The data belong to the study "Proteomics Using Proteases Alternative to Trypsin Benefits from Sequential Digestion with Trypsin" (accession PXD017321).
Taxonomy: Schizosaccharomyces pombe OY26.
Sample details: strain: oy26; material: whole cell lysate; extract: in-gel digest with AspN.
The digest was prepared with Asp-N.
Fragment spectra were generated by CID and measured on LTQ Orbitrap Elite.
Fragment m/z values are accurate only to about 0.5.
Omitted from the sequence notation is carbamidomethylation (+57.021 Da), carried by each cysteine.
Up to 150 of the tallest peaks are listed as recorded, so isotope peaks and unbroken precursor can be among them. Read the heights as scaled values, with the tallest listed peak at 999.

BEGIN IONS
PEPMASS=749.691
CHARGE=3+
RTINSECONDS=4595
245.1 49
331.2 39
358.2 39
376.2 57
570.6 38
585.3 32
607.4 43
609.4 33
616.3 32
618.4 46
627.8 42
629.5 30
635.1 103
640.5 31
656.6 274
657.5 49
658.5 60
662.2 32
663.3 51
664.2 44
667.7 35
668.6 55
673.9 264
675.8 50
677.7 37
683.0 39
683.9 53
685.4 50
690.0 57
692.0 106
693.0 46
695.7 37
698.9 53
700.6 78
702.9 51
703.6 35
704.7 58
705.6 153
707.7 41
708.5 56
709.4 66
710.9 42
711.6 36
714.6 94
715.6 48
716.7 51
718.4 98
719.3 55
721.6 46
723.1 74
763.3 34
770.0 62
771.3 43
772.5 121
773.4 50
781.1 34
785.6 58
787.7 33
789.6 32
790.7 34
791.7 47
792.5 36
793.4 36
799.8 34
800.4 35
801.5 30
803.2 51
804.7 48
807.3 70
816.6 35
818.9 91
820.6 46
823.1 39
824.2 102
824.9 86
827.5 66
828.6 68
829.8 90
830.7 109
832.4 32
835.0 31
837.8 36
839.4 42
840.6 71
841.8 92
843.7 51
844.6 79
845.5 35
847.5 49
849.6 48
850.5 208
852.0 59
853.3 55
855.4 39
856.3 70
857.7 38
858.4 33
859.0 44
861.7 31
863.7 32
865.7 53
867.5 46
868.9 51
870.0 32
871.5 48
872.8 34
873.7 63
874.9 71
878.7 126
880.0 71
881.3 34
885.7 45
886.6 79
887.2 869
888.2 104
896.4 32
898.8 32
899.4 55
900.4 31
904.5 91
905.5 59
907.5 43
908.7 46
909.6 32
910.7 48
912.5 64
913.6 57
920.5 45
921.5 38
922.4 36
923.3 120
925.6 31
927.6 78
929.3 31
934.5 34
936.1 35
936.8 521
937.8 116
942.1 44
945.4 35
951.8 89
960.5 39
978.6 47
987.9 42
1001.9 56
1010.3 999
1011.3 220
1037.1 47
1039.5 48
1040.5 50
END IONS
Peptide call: DIFVNDAFGTAHRAHSSM(ox)VGV (0.98)
Modified residues: oxidation on M18; Explained intensity: 30%; Backbone bonds with an ion: 7 of 20; Source protein: Phosphoglycerate kinase (pgk1, O60101); Protein's organism: Schizosaccharomyces pombe; Measured neutral mass: 2246.051 Da; Order not shown by the fragments: D1-I2, A7-G9, T10-V19, G20-V21
Annotated peaks: y19++ (1010.3), y17++ (887.2), y18++ (936.8), y19+++ (673.9), y15++ (772.5), b19+++ (692.0), y12++ (635.1), b8-H2O (904.5), y16++ (829.8), b8-H2O 13C (905.5), b3 (376.2)